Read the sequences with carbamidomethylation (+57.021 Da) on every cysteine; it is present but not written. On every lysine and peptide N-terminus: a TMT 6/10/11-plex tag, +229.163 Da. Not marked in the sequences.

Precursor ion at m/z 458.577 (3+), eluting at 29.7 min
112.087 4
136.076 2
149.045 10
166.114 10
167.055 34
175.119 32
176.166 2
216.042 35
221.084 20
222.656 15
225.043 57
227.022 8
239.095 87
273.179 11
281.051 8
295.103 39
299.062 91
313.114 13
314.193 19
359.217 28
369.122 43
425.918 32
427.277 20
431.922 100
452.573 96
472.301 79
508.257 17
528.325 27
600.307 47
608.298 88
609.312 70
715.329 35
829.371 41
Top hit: EIY(+79.97)NTIRR (almost certain)
Elemental formula: C54[13C]4H98N16[15N]O19P
Calculated monoisotopic mass: 1372.7067 Da
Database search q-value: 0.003
Observed mass: 1372.709 Da
Marked peaks: 452.573 [p-H2O^3]; 472.301 [b2]; 600.307 [b7^2]; 829.371 [b4]; 715.329 [b3]; 216.042 [imm Y(ph)]; 425.918 [p-H3PO4^3]; 175.119 [y1]; 359.217 [b1]; 528.325 [y4-NH3]; 427.277 [y3-NH3]; 314.193 [y2-NH3]; 508.257 [y7^2]; 222.656 [y3^2]; 273.179 [y4^2]; 166.114 [y2^2]; 112.087 [imm R-NH3]; 136.076 [imm Y]

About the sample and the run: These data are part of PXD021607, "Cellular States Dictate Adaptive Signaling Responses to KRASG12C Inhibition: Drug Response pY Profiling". The analysed material came from Homo sapiens. Sample conditions: material: KRAS G12C lung cancer cell lines; genotype: KRAS G12C; extract: phosphotyrosine peptide enrichment (anti-pY-1000 and IMAC). The proteins had been digested by trypsin. The instrument used was Q Exactive.